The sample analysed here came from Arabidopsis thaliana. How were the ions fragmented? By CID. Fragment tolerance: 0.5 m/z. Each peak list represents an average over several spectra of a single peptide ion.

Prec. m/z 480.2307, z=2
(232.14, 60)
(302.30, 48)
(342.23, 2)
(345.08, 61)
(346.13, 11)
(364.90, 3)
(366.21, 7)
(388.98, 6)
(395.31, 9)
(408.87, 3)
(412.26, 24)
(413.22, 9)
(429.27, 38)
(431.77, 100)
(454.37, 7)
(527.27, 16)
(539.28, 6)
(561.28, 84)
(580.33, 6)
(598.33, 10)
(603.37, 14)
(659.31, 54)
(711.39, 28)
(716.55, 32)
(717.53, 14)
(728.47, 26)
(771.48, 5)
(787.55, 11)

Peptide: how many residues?
10 amino acid residues.

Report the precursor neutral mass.
958.447 Da; that is (m/z − 1.00728) times 2.

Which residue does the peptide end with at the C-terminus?
That is arginine (R).

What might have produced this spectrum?
GDANADAIGR
How sure: 99%
Runners-up: none in contention

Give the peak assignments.
y2 at 232.14, y3 at 345.08, b5-NH3 at 412.26, b5-NH3+i at 413.22, b5 at 429.27, b6-NH3 at 527.27, b7-NH3 at 598.33, b8-NH3 at 711.39, y7 at 716.55, y7+i at 717.53, b8 at 728.47, y8 at 787.55

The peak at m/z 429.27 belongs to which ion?
m/z 429.27 is labelled b5, which refers to the first 5 residues (GDANA), charge 1+.

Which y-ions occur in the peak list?
y2, y3, y7 and y8.

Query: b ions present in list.
b5 and b8.

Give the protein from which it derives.
Ribulose bisphosphate carboxylase/oxygenase activase, chloroplastic (RCA, P10896), residues 423 to 432.